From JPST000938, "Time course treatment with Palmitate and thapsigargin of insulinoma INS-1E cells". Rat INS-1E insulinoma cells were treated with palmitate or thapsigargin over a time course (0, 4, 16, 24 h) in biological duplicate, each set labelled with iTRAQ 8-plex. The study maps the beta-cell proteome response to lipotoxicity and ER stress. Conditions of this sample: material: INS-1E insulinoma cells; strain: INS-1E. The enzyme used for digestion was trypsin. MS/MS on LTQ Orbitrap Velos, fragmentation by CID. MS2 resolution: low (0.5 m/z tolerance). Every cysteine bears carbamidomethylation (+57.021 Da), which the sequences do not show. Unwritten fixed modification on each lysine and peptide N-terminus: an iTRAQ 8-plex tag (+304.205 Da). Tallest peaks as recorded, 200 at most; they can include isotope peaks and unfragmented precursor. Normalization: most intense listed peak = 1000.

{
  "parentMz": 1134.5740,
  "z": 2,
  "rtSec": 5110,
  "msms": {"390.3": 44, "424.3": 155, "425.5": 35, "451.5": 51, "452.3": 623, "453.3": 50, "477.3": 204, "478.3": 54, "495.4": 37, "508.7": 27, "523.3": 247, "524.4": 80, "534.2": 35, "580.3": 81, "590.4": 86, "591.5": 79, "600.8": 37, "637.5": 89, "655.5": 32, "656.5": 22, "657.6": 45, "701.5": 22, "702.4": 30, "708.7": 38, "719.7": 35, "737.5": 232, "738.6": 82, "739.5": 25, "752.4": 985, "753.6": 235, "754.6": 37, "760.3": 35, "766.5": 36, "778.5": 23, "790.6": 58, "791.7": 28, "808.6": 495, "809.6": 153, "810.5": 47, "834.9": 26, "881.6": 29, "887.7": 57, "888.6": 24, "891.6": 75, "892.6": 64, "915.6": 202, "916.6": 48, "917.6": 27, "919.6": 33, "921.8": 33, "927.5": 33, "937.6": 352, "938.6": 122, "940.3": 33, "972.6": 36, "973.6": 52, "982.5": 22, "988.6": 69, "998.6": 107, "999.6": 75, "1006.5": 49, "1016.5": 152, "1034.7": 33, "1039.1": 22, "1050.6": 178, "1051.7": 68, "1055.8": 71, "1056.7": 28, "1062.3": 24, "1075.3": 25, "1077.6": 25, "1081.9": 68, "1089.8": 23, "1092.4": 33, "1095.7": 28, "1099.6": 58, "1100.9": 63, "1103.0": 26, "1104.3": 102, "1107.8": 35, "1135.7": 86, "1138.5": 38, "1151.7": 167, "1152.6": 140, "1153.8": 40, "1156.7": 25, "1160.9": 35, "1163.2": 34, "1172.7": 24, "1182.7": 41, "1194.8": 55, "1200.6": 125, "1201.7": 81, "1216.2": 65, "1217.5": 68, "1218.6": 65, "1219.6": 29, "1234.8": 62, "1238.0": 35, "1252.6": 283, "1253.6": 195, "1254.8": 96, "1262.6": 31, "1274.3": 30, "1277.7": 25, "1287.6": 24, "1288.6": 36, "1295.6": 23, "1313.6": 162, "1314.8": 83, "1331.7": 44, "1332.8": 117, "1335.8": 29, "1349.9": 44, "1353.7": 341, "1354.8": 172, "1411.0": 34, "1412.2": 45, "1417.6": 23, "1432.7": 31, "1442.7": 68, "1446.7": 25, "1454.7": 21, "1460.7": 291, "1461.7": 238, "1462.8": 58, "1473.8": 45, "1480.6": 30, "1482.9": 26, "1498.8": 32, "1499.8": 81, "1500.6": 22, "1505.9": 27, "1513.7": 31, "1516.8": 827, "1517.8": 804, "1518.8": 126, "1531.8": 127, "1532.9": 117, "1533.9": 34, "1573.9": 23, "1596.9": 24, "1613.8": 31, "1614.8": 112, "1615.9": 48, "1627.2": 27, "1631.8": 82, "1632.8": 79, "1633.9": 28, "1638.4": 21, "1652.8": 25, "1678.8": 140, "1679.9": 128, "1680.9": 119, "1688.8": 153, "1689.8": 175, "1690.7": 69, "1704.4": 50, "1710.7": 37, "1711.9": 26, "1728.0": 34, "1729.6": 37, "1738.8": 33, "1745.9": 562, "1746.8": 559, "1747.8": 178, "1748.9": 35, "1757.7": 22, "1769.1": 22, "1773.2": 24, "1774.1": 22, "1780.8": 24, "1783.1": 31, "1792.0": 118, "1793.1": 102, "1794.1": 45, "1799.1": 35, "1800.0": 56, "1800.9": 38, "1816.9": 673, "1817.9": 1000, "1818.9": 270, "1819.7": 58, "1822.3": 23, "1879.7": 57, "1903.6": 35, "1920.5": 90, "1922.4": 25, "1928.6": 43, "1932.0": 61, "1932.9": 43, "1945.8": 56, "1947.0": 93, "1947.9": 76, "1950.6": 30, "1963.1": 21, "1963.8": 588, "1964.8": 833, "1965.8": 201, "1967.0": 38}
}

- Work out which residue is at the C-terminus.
  R, arginine.

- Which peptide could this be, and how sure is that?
  1. FAGGDYTTTLEAFISASGR (confidence 99%)

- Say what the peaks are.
  * 390.3 = y4
* 477.3 = y5
* 590.4 = y6
* 737.5 = y7
* 808.6 = y8
* 937.6 = y9
* 1050.6 = y10
* 1151.7 = y11
* 1252.6 = y12
* 1353.7 = y13
* 1516.8 = y14
* 1631.8 = y15
* 1688.8 = y16
* 1745.9 = y17
* 1816.9 = y18
* 452.3 = b1
* 523.3 = b2
* 580.3 = b3
* 637.5 = b4
* 752.4 = b5
* 915.6 = b6
* 1016.5 = b7
* 1331.7 = b10
* 1460.7 = b11
* 1531.8 = b12
* 1678.8 = b13
* 1792.0 = b14
* 1234.8 = y12-H2O
* 1498.8 = y14-H2O
* 1499.8 = y14-NH3
* 1613.8 = y15-H2O
* 1614.8 = y15-NH3
* 998.6 = b7-H2O
* 1099.6 = b8-H2O
* 1200.6 = b9-H2O
* 1313.6 = b10-H2O
* 1442.7 = b11-H2O
* 1932.0 = b16-H2O
* 424.3 = a1
* 495.4 = a2
* 988.6 = a7
* 453.3 = b1 iso1
* 478.3 = y5 iso1
* 524.4 = b2 iso1
* 738.6 = y7 iso1
* 753.6 = b5 iso1
* 809.6 = y8 iso1
* 916.6 = b6 iso1
* 938.6 = y9 iso1
* 999.6 = b7-H2O iso1
* 1051.7 = y10 iso1
* 1152.6 = y11 iso1
* 1201.7 = b9-H2O iso1
* 1253.6 = y12 iso1
* 1314.8 = b10-H2O iso1
* 1354.8 = y13 iso1
* 1461.7 = b11 iso1
* 1500.6 = y14-NH3 iso1
* 1517.8 = y14 iso1
* 1532.9 = b12 iso1
* 1615.9 = y15-NH3 iso1
* 1632.8 = y15 iso1
* 1679.9 = b13 iso1
* 1689.8 = y16 iso1
* 1746.8 = y17 iso1
* 1793.1 = b14 iso1
* 1932.9 = b16-H2O iso1